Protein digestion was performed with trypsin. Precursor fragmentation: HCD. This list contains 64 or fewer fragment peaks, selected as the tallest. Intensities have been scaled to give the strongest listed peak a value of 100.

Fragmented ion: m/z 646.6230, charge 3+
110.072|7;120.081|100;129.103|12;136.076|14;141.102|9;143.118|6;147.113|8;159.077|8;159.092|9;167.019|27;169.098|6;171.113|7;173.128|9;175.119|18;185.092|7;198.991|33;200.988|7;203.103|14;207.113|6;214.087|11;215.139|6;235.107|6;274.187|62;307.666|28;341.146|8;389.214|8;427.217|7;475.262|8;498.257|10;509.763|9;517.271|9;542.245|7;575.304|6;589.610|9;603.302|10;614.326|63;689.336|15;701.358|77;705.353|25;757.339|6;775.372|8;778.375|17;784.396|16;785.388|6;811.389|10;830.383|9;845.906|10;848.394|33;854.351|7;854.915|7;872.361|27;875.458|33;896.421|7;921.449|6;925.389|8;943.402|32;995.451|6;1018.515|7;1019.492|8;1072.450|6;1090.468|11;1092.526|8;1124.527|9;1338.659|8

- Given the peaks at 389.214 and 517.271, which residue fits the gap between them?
  gap=128.057; residue=glutamine (Q); residue mass=128.059

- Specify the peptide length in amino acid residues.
  18 amino acid residues.

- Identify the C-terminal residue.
  It is arginine (R).

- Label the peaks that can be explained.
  [(120.08, "immonium F"), (141.10, "a2"), (169.10, "b2"), (175.12, "y1"), (185.09, "int PS"), (274.19, "y2"), (307.67, "y5++"), (341.15, "int PQD"), (389.21, "y3"), (427.22, "int PSLE"), (498.26, "b5"), (517.27, "y4"), (542.25, "int PSLED"), (614.33, "y5"), (701.36, "y6"), (757.34, "b8"), (784.40, "y7-CH4SO"), (830.38, "y7-H2O"), (848.39, "y7"), (854.35, "b9-H2O"), (872.36, "b9"), (925.39, "b10-H2O"), (943.40, "b10"), (995.45, "y8"), (1072.45, "b11-H2O"), (1090.47, "b11")]

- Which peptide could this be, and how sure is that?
  APSLEDGSDAFM[Oxidation]SPQDVR
How sure: very high

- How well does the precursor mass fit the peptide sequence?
  From the calculated m/z, 646.6230, an error of -0.1 ppm follows.